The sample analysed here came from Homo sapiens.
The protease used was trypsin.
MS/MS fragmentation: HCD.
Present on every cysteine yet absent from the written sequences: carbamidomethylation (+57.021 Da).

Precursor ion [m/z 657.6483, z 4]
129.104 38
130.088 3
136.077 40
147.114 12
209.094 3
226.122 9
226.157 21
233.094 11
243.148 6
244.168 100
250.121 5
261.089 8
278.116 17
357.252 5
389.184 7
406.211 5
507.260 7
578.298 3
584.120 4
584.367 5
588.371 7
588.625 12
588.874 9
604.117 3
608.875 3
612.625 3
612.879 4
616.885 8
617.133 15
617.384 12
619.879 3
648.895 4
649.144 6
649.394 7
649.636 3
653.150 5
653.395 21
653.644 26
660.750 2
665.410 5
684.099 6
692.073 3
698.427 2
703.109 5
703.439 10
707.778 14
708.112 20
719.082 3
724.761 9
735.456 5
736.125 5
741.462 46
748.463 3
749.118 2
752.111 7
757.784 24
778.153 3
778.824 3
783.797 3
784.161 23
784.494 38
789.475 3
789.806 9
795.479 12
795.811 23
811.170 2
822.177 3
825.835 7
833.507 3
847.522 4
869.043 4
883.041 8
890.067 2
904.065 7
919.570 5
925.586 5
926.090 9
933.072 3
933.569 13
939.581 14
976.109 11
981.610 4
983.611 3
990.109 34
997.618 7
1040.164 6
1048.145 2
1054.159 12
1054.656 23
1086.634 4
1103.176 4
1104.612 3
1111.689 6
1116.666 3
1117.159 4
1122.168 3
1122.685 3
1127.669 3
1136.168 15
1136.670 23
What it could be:
* YNKTAAQIVLRFNIQRGVVVIPK [99%]
Precursor error: +7.8 ppm
Order not shown by the fragments: A6-Q7, I8-V19
Identified fragments: 129.104 y1-H2O, 130.088 y1-NH3, 136.077 immonium Y, 147.114 y1, 226.157 y2-H2O, 243.148 int NK, 244.168 y2, 250.121 a2, 261.089 b2-NH3, 278.116 b2, 357.252 y3, 389.184 b3-NH3, 406.211 b3, 507.260 b4, 578.298 b5, 588.371 y21(4+), 588.625 y21(4+)+i, 588.874 y21(4+)+2i, 616.885 y22(4+), 617.133 y22(4+)+i, 617.384 y22(4+)+2i, 653.150 p-H2O(4+), 653.395 p-NH3(4+), 653.644 p-NH3(4+)+i, 684.099 y18(3+), 707.778 y19(3+), 708.112 y19(3+)+i, 724.761 b19(3+), 741.462 y20(3+), 757.784 b20(3+), 784.161 y21(3+), 784.494 y21(3+)+i, 795.479 b21(3+), 795.811 b21(3+)+i, 822.177 y22(3+), 926.090 y16(2+), 981.610 y17-NH3(2+), 1086.634 b19(2+), 1103.176 y20-NH3(2+), 1111.689 y20(2+), 1136.168 b20(2+), 1136.670 b20(2+)+i